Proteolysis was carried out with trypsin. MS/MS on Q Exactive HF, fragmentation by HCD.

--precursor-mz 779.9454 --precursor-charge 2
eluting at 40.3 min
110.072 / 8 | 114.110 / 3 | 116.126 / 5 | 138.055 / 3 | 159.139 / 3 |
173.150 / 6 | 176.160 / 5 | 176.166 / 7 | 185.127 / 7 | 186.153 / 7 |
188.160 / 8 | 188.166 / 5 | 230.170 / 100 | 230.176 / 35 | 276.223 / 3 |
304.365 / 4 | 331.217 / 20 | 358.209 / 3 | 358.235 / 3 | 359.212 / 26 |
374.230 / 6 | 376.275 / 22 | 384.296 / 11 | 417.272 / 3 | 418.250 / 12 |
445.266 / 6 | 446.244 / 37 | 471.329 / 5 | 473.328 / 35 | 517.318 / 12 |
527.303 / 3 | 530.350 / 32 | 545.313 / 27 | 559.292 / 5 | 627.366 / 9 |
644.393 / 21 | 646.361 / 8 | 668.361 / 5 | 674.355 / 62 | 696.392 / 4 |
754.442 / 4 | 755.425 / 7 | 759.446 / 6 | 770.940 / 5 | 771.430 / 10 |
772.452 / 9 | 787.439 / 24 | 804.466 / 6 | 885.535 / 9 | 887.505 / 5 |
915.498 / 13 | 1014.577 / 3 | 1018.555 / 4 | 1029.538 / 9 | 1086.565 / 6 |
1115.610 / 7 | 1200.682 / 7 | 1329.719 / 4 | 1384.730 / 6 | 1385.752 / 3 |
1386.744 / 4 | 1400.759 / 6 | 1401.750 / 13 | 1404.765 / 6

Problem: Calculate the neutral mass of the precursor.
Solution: 1557.876 Da, calculated as (m/z − 1.00728) × 2.

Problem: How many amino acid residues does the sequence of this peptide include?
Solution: Number of residues: 10.

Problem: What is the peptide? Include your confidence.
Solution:
1) [TMT6plex]-ESVELQNGPK[TMT6plex]	99%

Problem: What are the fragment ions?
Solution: y(1) 376.275, y(2) 473.328, y(3) 530.350, y(4) 644.393, y(5) 772.452, y(6) 885.535, y(7) 1014.577, y(9) 1200.682, b(1) 359.212, b(2) 446.244, b(3) 545.313, b(4) 674.355, b(5) 787.439, b(6) 915.498, b(7) 1029.538, b(8) 1086.565, y(4)-NH3 627.366, y(5)-NH3 755.425, b(3)-H2O 527.303, a(1) 331.217, a(2) 418.250, a(3) 517.318, a(4) 646.361, a(5) 759.446, a(6) 887.505, p-H2O++ 770.940, p-NH3++ 771.430, intact tag 230.170